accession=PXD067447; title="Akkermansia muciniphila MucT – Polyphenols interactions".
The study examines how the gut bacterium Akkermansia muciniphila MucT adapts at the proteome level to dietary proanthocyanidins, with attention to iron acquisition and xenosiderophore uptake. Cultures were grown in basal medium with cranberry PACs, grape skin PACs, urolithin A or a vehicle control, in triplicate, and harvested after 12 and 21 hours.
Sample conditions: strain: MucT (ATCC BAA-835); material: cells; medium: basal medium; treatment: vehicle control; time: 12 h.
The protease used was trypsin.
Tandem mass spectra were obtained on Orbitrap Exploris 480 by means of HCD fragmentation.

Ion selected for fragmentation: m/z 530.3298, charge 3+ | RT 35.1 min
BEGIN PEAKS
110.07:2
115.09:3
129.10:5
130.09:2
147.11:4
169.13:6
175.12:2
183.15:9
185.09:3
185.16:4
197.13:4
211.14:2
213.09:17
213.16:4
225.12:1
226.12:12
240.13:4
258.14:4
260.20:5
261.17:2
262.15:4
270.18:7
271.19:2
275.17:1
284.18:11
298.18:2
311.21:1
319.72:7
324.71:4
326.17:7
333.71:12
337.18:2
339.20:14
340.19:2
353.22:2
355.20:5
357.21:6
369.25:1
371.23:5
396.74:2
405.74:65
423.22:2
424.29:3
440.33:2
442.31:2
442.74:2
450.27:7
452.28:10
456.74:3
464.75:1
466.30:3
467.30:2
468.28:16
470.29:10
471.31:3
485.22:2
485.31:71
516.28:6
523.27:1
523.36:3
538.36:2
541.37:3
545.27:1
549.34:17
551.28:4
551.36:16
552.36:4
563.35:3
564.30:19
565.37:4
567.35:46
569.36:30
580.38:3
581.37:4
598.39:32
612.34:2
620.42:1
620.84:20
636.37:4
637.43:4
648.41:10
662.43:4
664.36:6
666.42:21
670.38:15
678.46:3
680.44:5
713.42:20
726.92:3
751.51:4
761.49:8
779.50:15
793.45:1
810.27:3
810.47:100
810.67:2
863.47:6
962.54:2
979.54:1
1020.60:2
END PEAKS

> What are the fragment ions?
  129.10 y1-H2O
  130.09 y1-NH3
  147.11 y1
  169.13 internal VP-CO
  183.15 internal PI-CO
  185.09 internal PD-CO
  185.16 internal IV-CO
  197.13 internal VP
  211.14 internal PI
  213.09 internal PD
  213.16 internal IV
  226.12 internal PQ
  240.13 b2-H2O
  258.14 b2
  260.20 y2
  324.71 b6-H2O²⁺
  326.17 internal IPD
  333.71 b6²⁺
  339.20 internal IPQ
  353.22 b3-H2O
  357.21 y6²⁺
  371.23 b3
  396.74 y7-H2O²⁺
  405.74 y7²⁺
  423.22 internal PIPD
  440.33 internal KIVV
  452.28 b4-H2O
  467.30 y4-H2O
  468.28 y4-NH3
  485.31 y4
  541.37 a5
  569.36 b5
  581.37 y5-NH3
  598.39 y5
  648.41 b6-H2O
  664.36 internal PDIPQL
  666.42 b6
  713.42 y6
  751.51 a7
  761.49 b7-H2O
  779.50 b7
  793.45 y7-NH3
  810.47 y7
  1020.60 y9

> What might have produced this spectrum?
EKIVVPIPDIPQLK
Estimated confidence: 99%

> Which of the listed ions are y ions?
y1, y2, y4, y5, y6, y7 and y9.